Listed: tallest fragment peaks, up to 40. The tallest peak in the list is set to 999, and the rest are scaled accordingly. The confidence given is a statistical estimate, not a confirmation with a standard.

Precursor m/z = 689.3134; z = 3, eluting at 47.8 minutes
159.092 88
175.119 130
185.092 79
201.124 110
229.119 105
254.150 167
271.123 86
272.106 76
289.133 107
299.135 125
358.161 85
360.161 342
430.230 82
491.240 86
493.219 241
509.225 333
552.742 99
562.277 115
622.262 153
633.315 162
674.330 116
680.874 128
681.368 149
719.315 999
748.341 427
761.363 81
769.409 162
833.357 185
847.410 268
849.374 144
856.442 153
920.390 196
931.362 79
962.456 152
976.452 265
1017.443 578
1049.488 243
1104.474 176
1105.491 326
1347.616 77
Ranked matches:
* C(+57.02)KPGYWGLSPSNPEGC(+57.02)TR 99%
Mass error: +1.8 ppm | Intensity explained: 63% | Cleavages seen: 10 of 17 | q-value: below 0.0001 | Order not fixed by the main ion series: C1-K2, P3-G7, G15-T17
Labelled peaks: 159.092 imm(W); 175.119 y1; 185.092 int(SP); 201.124 int(LS); 271.123 b2-H2O; 272.106 b2-NH3; 289.133 b2; 299.135 int(PSN); 360.161 y6(2+); 493.219 y4; 509.225 y9(2+); 552.742 y10(2+); 622.262 y5; 674.330 int(PGYWGL); 719.315 y6; 833.357 y7; 849.374 b7; 920.390 y8; 962.456 b8; 1017.443 y9; 1049.488 b9; 1104.474 y10; 1347.616 b12

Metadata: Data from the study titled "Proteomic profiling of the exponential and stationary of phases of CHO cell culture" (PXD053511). Derived from Cricetulus griseus. The sample: strain: CHO-K1GS (non-antibody producing); material: cell pellet; medium: CD FortiCHO with 4 mM L-glutamine; treatment: cycloheximide before harvest; dose: 100 µg/ml for 5 min; time: 96 h (exponential phase). The proteins had been digested by trypsin. MS/MS on Orbitrap Eclipse, fragmentation by HCD.